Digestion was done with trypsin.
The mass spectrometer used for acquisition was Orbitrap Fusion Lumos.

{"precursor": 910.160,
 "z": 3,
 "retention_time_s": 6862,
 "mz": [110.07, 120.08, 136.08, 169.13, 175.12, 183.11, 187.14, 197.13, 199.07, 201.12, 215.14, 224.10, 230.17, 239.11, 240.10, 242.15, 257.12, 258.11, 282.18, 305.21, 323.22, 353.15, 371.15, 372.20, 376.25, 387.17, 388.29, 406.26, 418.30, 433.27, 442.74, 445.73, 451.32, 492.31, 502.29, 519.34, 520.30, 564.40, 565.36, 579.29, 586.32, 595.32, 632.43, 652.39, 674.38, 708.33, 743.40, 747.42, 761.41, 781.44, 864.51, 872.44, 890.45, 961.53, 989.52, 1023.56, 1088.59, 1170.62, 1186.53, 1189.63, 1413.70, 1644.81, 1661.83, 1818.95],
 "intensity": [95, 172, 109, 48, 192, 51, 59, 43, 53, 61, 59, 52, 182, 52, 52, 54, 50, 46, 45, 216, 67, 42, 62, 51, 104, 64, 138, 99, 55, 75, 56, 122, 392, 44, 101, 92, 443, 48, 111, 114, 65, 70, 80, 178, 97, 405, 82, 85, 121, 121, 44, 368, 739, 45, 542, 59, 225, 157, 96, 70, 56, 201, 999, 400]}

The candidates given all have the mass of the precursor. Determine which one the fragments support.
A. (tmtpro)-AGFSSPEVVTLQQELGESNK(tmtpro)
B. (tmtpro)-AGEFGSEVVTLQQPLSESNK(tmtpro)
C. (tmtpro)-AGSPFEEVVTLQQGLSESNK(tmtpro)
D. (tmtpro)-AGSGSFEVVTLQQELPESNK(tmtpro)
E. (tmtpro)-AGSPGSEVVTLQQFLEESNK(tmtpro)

E, which is (tmtpro)-AGSPGSEVVTLQQFLEESNK(tmtpro).

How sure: very strong
Annotation:
  120.08 imm F
  183.11 internal VT-H2O
  187.14 internal TL-CO
  197.13 internal TL-H2O
  201.12 internal VT
  215.14 internal TL
  242.15 internal LQ
  257.12 internal QQ
  305.21 tag ion
  371.15 internal PGSE
  376.25 b1+
  433.27 b2+
  451.32 y1+
  492.31 a3+
  502.29 b3-H2O+
  520.30 b3+
  565.36 y2+
  652.39 y3+
  674.38 b5+
  743.40 b6-H2O+
  761.41 b6+
  781.44 y4+
  872.44 b7-H2O+
  890.45 b7+
  961.53 a8+
  989.52 b8+
  1023.56 y6+
  1088.59 b9+
  1170.62 y7+
  1189.63 b10+
Probable second peptide in the scan: (tmtpro)-TIISYIDEQFER/2 at m/z 909.48, with y1+ 175.12, b2+ 519.34, y4+ 579.29, b3+ 632.43, y5+ 708.33, y9+ 1186.53